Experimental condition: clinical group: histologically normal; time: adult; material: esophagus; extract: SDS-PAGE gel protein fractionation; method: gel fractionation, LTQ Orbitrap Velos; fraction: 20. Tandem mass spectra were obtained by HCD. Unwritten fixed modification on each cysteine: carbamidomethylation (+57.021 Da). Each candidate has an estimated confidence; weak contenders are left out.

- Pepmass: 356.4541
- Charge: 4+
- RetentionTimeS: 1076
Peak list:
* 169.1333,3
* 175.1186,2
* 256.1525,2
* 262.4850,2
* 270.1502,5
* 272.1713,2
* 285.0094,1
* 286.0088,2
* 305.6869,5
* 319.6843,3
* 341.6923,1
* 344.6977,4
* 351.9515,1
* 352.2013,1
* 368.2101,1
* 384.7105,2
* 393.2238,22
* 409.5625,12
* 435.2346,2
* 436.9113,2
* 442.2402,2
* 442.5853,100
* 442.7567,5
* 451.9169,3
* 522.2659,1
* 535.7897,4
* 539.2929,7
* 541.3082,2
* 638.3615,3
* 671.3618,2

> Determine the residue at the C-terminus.
It is arginine (R).

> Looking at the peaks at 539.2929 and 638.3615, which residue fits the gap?
The residue mass of valine (V) is 99.0684, which matches the gap of 99.0686.

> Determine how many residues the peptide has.
12 residues in total.

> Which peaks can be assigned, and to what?
169.1333: a2
175.1186: y1
262.4850: y6³⁺
270.1502: b5²⁺
272.1713: y2
319.6843: b6²⁺
344.6977: y5²⁺
351.9515: p-H2O⁴⁺
352.2013: p-NH3⁴⁺
368.2101: b7²⁺
384.7105: y6-NH3²⁺
393.2238: y6²⁺
409.5625: y10³⁺
435.2346: y3
442.2402: internal-VRGE
442.5853: y11³⁺
442.7567: y7²⁺
522.2659: b5-NH3
535.7897: y9²⁺
539.2929: b5
638.3615: b6
671.3618: y5-NH3

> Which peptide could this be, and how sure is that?
* PVRGEVPPRYPR, 99%

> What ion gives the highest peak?
m/z: 442.5853 | Ion: y11³⁺ | Description: the last 11 residues (VRGEVPPRYPR), charge 3+

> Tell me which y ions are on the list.
y1, y2, y3, y5, y6, y7, y9, y10 and y11.

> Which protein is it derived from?
Hemopexin (HPX, P02790), residues 211 to 222.